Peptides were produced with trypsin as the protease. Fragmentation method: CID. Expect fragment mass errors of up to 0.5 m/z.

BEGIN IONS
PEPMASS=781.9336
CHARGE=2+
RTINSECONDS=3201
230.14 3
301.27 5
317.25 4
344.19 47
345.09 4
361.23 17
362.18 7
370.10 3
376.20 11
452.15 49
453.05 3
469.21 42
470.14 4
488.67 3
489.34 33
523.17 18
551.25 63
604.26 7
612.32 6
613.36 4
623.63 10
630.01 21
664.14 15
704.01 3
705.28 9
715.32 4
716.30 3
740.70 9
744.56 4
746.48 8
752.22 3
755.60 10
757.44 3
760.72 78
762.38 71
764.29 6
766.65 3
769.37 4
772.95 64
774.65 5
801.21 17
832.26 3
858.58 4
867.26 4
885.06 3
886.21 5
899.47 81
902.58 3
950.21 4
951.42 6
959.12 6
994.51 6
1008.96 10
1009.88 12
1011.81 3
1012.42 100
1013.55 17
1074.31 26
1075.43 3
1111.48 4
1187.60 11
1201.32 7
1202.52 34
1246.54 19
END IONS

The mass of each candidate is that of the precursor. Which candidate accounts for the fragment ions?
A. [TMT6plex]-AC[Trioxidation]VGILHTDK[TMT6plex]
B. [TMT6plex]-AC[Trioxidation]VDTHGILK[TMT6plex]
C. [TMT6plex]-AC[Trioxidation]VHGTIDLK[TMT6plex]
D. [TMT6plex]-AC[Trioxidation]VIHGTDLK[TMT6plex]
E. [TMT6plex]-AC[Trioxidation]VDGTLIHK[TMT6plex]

[TMT6plex]-AC[Trioxidation]VIHGTDLK[TMT6plex], choice D.

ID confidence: highly likely
Assignments: 301.27 b1; 376.20 y1; 452.15 b2; 453.05 b2 isotope; 489.34 y2; 523.17 a3; 551.25 b3; 604.26 y3; 664.14 b4; 705.28 y4; 762.38 y5; 772.95 prec-H2O²⁺; 801.21 b5; 899.47 y6; 994.51 y7-H2O; 1012.42 y7; 1013.55 y7 isotope; 1074.31 b8; 1075.43 b8 isotope; 1187.60 b9